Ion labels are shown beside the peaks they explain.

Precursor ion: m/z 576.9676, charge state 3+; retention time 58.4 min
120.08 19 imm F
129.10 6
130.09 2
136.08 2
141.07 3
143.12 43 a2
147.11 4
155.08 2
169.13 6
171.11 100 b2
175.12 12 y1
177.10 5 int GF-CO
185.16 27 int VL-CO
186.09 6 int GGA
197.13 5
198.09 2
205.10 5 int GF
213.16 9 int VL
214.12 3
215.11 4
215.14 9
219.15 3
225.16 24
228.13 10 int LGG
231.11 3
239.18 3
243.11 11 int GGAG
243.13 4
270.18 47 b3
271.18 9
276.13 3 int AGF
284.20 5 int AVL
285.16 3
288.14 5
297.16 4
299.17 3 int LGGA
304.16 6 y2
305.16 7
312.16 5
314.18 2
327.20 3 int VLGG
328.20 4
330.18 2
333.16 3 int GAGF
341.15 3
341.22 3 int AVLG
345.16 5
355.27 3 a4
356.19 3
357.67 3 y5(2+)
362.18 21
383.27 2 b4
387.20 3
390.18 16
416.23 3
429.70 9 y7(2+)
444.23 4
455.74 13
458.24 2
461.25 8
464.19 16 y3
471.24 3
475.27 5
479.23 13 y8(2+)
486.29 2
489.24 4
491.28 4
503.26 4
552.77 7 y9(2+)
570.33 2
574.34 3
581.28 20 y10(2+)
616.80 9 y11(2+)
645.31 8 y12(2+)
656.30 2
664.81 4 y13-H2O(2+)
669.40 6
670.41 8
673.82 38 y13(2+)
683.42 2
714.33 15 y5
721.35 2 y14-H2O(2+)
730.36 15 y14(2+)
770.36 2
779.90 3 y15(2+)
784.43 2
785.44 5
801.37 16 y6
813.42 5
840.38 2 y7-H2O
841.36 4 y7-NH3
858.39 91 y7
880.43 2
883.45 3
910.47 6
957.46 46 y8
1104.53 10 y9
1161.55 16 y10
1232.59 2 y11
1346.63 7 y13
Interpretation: VAVLGGAGFVGSHLC(+57.02)ER
Est. probability: 0.99
Alternative assignments: none
Modifications: carbamidomethylation on C15
Molecular formula: C75H121N23O22S
Monoisotopic mass: 1727.8777 Da
Mass error: +1.9 ppm
Share of listed intensity explained: 71%
Taxon: Myxococcus xanthus
Neutral mass: 1727.881 Da
Order not fixed by the main ion series: V1-A2, H13-L14

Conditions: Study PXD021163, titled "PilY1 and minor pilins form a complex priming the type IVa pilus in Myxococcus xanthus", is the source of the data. The sample comes from Myxococcus xanthus DK 1622. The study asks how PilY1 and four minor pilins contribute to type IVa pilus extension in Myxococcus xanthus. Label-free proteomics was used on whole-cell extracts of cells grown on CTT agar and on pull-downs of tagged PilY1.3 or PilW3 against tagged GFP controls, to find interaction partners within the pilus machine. Digestion protease: trypsin. What were the spectra measured on? Q Exactive.